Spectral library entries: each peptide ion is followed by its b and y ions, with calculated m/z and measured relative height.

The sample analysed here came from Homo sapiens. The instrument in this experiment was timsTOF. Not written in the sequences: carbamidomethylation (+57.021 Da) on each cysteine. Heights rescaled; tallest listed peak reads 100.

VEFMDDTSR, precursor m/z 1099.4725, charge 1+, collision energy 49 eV
262.1510 | 55 (y(2))
363.1987 | 100 (y(3))
478.2256 | 93 (y(4))
622.2542 | 96 (b(5))
838.3287 | 68 (b(7))

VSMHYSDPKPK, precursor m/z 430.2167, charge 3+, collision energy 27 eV
244.1656 | 97 (y(2))
372.2605 | 90 (y(3))
455.2071 | 35 (b(4))
469.3133 | 91 (y(4))
486.2509 | 51 (y(8)^2)
551.7711 | 49 (y(9)^2)
595.2872 | 100 (y(10)^2)
671.3723 | 10 (y(6))
820.3294 | 38 (b(7))
834.4356 | 53 (y(7))

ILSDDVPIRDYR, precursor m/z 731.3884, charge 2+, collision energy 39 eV
338.1823 | 100 (y(2))
544.2613 | 41 (b(5))
722.3944 | 41 (y(5))
819.4471 | 38 (y(6))
1009.5677 | 54 (b(9))
1124.5946 | 46 (b(10))
1235.6014 | 64 (y(10))

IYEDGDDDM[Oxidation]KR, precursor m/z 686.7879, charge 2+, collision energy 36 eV
277.1547 | 72 (b(2))
450.2493 | 63 (y(3))
521.2242 | 87 (b(4))
565.2762 | 75 (y(4))
578.2457 | 94 (b(5))
680.3032 | 46 (y(5))
693.2726 | 53 (b(6))
795.3301 | 40 (y(6))
852.3516 | 100 (y(7))
967.3785 | 28 (y(8))
1096.4211 | 83 (y(9))
1259.4845 | 76 (y(10))

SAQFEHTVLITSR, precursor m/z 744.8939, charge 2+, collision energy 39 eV
363.1987 | 70 (y(3))
434.2034 | 52 (b(4))
589.3668 | 100 (y(5))
688.4352 | 92 (y(6))
700.3049 | 69 (b(6))
789.4829 | 77 (y(7))
801.3526 | 67 (b(7))
1055.5844 | 60 (y(9))
1126.5891 | 23 (b(10))

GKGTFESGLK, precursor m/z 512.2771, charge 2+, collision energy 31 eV
317.2183 | 68 (y(3))
344.1928 | 54 (b(4))
404.2504 | 66 (y(4))
533.2930 | 100 (y(5))
680.3614 | 48 (y(6))
707.3359 | 14 (b(7))
764.3574 | 23 (b(8))
781.4091 | 47 (y(7))
838.4305 | 61 (y(8))
877.4414 | 31 (b(9))

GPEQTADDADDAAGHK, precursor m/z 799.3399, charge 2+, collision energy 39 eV
412.1827 | 100 (b(4))
483.2674 | 60 (y(5))
513.2303 | 80 (b(5))
598.2944 | 69 (y(6))
784.3584 | 51 (y(8))
899.3854 | 84 (y(9))
1014.4123 | 66 (y(10))
1085.4495 | 100 (y(11))
1186.4971 | 29 (y(12))
1443.5983 | 12 (y(14))